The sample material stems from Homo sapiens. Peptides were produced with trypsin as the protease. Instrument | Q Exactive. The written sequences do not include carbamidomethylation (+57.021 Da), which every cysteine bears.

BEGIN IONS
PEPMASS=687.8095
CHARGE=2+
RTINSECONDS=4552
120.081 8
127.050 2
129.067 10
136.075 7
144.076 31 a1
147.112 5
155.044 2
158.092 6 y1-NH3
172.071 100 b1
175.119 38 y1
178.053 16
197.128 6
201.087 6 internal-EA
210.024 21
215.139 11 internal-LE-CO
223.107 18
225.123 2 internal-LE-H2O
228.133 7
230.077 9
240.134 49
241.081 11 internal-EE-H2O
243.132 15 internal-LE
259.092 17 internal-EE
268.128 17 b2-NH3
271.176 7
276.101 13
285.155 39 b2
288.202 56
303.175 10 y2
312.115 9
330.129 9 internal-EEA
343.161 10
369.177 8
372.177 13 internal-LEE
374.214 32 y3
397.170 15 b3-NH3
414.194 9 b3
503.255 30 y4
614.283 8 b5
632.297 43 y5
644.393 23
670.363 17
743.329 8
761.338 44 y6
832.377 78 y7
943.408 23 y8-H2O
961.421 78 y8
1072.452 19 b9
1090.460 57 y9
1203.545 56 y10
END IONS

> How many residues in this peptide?
11 residues.

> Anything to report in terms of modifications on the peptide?
Yes, the peptide has carbamylation on the N-terminus.

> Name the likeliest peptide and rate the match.
[+43.0058]-QLEEAEEEAQR, probable, 85%

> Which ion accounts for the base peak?
mz=172.071; ion=b1; description=the first residue (Q), charge 1+

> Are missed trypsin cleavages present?
No, none.